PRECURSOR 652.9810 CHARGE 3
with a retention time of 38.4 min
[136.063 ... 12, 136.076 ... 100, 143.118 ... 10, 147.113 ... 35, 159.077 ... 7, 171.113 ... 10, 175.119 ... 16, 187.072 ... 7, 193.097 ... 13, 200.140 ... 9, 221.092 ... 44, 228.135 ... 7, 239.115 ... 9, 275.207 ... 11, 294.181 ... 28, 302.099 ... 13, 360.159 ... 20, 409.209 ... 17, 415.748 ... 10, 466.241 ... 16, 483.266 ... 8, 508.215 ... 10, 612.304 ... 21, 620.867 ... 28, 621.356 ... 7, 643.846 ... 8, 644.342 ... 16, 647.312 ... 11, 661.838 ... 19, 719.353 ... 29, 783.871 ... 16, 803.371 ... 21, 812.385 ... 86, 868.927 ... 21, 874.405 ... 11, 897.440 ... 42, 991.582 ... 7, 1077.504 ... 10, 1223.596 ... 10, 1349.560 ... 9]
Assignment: YGLGEDVYDDDRAAAAKK
Match probability: 0.99
Alternatives: none
Formula: C84H129N23O31
Error: -0.7 ppm
Explained intensity: 70%
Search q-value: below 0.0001
Protein match: DUF3172 domain-containing protein (Esi_0003_0312, D7FW84)
Organism: Ectocarpus siliculosus
Stretches of unproven order: Y8-D10, D11-A16
What each peak is: {"imm Y": 136.076, "internal GL-CO": 143.118, "y1": 147.113, "internal GE-CO": 159.077, "internal GL": 171.113, "internal GE": 187.072, "a2": 193.097, "internal AK": 200.140, "b2": 221.092, "internal GLG": 228.135, "y2": 275.207, "internal GED": 302.099, "y8²⁺": 415.748, "y11²⁺": 612.304, "prec-NH3³⁺": 647.312, "y12²⁺": 661.838, "y13²⁺": 719.353, "y14²⁺": 783.871, "y15-H2O²⁺": 803.371, "y15²⁺": 812.385, "y16²⁺": 868.927, "y17²⁺": 897.440, "y11": 1223.596}

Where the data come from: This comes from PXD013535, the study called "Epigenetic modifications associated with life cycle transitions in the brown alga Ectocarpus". The analysed material came from Ectocarpus siliculosus. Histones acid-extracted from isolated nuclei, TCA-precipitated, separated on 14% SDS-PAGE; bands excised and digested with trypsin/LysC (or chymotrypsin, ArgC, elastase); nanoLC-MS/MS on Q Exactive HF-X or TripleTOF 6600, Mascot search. Conditions of this sample: strain: Ec32; material: histones from isolated nuclei; extract: acid-extracted histones, SDS-PAGE gel band, protease digest. The proteins had been digested by trypsin. For these measurements the instrument was Q Exactive HF-X and fragmentation was done by HCD.